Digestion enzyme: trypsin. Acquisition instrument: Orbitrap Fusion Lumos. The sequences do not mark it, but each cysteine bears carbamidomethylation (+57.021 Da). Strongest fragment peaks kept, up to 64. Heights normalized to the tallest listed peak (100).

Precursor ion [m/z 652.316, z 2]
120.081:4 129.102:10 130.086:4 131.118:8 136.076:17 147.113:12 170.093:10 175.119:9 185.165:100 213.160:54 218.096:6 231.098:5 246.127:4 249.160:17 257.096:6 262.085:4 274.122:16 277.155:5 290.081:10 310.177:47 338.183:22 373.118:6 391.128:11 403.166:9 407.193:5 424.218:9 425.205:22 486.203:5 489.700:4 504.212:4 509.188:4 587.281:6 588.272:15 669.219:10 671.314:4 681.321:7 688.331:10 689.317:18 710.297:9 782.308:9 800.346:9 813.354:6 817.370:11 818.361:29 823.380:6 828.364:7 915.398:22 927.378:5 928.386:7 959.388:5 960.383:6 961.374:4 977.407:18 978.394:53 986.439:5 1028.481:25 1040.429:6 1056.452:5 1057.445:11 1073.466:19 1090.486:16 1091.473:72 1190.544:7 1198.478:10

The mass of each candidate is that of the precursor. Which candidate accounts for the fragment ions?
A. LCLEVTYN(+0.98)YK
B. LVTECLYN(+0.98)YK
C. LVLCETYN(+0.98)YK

(C)
b and y ions matched: 7 for A, 7 for B and 11 for C.

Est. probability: 98%
Peak identities:
m/z 129.102: y1-H2O
m/z 130.086: y1-NH3
m/z 136.076: Y immonium
m/z 147.113: y1
m/z 185.165: a2
m/z 213.160: b2
m/z 231.098: internal-ET
m/z 246.127: internal-LC-CO
m/z 262.085: internal-CE-CO
m/z 274.122: internal-LC
m/z 290.081: internal-CE
m/z 310.177: y2
m/z 373.118: internal-CET-H2O
m/z 391.128: internal-CET
m/z 403.166: internal-LCE
m/z 407.193: y3-H2O
m/z 425.205: y3
m/z 489.700: y7^2
m/z 504.212: internal-LCET
m/z 509.188: internal-ETYN(+0.98)
m/z 588.272: y4
m/z 671.314: y5-H2O
m/z 689.317: y5
m/z 800.346: y6-H2O
m/z 818.361: y6
m/z 960.383: y7-H2O
m/z 961.374: y7-NH3
m/z 978.394: y7
m/z 1073.466: y8-H2O
m/z 1091.473: y8
m/z 1190.544: y9